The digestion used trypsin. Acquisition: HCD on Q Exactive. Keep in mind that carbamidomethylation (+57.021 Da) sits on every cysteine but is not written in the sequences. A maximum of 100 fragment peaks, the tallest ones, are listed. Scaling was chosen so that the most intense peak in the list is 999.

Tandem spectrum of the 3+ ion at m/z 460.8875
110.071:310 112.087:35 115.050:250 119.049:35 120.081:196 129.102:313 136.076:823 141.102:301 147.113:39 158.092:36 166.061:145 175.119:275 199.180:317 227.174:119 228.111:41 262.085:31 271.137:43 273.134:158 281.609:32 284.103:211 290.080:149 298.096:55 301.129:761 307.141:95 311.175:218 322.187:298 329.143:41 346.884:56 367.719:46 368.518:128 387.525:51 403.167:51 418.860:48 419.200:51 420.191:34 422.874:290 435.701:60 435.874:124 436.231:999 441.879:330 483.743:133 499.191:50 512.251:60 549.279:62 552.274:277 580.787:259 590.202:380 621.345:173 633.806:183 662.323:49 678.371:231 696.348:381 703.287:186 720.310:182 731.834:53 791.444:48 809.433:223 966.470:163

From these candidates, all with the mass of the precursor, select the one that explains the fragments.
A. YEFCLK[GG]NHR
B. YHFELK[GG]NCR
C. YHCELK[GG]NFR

C = YHCELK[GG]NFR. Count of matched b and y ions: 1 for A, 2 for B and 8 for C.

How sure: 0.99
Peak identities: 436.231 is y3 | 136.076 is immonium Y | 301.129 is b2 | 590.202 is b4 | 110.071 is immonium H | 322.187 is y2 | 175.119 is y1 | 678.371 is y4 | 120.081 is immonium F | 703.287 is b5 | 273.134 is a2 | 290.080 is CE internal | 298.096 is HC internal | 403.167 is CEL internal | 419.200 is y3-NH3 | 791.444 is y5 | 158.092 is y1-NH3 | 112.087 is immonium R-NH3 | 262.085 is CE-CO internal